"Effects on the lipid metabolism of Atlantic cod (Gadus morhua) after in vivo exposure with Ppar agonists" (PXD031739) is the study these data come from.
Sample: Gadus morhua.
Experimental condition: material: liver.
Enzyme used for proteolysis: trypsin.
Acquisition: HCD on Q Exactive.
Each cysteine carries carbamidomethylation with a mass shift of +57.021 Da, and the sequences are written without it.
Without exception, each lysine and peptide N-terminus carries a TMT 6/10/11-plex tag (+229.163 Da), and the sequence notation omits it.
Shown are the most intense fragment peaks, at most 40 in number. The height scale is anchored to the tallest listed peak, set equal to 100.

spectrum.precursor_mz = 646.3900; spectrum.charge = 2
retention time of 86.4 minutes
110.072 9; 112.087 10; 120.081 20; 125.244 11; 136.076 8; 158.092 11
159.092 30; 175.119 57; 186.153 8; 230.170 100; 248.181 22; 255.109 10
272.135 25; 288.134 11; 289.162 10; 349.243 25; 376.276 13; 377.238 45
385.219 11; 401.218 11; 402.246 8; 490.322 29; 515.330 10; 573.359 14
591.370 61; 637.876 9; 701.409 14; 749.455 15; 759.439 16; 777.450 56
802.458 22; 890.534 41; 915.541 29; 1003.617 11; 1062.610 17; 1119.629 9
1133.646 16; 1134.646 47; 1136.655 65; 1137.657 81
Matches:
1. FLTWLLNR (high)
Theoretical neutral mass: 1290.7651 Da; Bond coverage: 7 of 7; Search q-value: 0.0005; From protein: Asparagine--tRNA ligase, cytoplasmic (NARS1, A0A8C4ZHM1); Residues: 534-541; Species: Gadus morhua
Fragment annotation: 112.09 Imm-R-NH3; 120.08 Imm-F; 158.09 y1-NH3+; 159.09 Imm-W; 175.12 y1+; 230.17 tag ion; 272.14 y2-NH3+; 288.13 internal TW; 289.16 y2+; 349.24 a1+; 377.24 b1+; 385.22 y3-NH3+; 401.22 internal LTW; 402.25 y3+; 490.32 b2+; 515.33 y4+; 573.36 b3-H2O+; 591.37 b3+; 637.88 precursor-NH3++; 701.41 y5+; 749.46 a4+; 759.44 b4-H2O+; 777.45 b4+; 802.46 y6+; 890.53 b5+; 915.54 y7+; 1003.62 b6+